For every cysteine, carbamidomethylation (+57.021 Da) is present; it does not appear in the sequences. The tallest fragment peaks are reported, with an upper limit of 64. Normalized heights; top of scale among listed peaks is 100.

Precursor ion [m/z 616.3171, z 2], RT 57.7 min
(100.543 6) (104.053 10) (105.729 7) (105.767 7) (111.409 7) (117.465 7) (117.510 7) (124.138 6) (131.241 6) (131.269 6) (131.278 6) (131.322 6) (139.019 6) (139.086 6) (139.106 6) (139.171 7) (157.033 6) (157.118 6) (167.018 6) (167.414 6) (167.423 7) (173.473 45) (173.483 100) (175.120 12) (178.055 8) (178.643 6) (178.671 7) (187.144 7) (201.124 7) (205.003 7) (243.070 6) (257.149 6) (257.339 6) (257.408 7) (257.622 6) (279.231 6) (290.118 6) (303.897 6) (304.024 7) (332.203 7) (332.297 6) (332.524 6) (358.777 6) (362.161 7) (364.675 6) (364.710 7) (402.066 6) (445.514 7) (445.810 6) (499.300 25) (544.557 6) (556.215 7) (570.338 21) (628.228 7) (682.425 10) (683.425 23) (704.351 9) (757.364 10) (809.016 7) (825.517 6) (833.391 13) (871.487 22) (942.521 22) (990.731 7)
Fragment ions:
- 175.120: y1
- 499.300: y4
- 570.338: y5
- 683.425: y6
- 871.487: y8
- 942.521: y9
- 290.118: b3
- 104.053: immonium M
Peptide: SAMAGMLAPVQR
Match confidence: 99%
Next best: n/a
Theoretical neutral mass: 1230.6213 Da
Precursor mass error: -1.3 ppm
Protein's organism: Nitratidesulfovibrio vulgaris
Neutral mass: 1230.620 Da
Order not shown by the fragments: S1-M3, G5-M6, P9-Q11

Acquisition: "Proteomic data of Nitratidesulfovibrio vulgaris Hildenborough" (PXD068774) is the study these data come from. This sample is of Nitratidesulfovibrio vulgaris str. Hildenborough origin. Sample conditions: strain: Hildenborough DSM 644; material: whole cell pellet; treatment: no sulfamethoxazole; dose: 0 µM; medium: hydrogen, acetate, sulfate; time: day 31, late stationary phase; extract: tryptic digest of crude extract. The protease here was trypsin. Peptides were fragmented with HCD and the spectra were recorded on Orbitrap Fusion.